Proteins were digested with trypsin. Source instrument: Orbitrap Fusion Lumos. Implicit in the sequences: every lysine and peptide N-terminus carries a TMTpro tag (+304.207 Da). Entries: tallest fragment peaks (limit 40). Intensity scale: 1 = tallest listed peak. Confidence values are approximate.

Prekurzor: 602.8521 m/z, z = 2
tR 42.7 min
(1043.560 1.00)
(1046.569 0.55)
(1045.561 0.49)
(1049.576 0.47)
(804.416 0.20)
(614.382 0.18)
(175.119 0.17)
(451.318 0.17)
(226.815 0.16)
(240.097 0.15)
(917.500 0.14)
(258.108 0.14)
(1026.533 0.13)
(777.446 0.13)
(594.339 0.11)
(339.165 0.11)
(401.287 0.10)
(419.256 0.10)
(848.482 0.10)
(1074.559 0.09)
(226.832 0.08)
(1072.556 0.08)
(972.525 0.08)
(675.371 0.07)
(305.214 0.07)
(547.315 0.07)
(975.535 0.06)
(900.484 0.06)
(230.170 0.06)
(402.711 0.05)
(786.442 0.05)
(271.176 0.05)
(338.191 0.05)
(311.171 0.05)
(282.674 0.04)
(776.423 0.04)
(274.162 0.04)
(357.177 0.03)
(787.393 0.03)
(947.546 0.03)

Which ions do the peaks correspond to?
175.12 is y1 +R; 401.29 is y3 +LL; 786.44 is y6 +QQE; 419.26 is b1 +N; 547.32 is b2 +Q; 675.37 is b3 +Q; 804.42 is b4 +E; 917.50 is b5 +L; 271.18 is y2-NH3; 787.39 is b4-NH3; 776.42 is a4; 594.34 is prec-NH3++; 305.21 is intact tag

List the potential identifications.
{"NQQELLR": "99%"}

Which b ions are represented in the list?
b1, b2, b3, b4 and b5.

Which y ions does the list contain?
y1, y3 and y6.